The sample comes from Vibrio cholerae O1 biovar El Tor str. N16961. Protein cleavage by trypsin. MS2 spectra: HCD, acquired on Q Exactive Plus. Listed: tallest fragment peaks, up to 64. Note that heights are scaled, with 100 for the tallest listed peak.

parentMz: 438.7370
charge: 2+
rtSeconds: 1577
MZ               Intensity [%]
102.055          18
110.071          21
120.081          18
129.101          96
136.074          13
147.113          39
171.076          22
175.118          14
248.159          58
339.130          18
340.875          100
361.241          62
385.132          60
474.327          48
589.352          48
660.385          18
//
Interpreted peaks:
y(1) +K: 147.113
y(2) +T: 248.159
y(3) +L: 361.241
y(4) +L: 474.327
y(5) +D: 589.352
y(6) +A: 660.385
y(1)-H2O: 129.101
b(4)-H2O: 385.132
a(1): 102.055
Proposed peptide: ESADLLTK
Conf.: 99%
Calculated monoisotopic mass: 875.4600 Da
Precursor error: -0.6 ppm
Bond coverage: 6 of 7
Protein match: Rhodanese domain-containing protein (VC_2654, Q9KNS7)
Organism: Vibrio cholerae
Precursor neutral mass: 875.459 Da
Order not shown by the fragments: E1-S2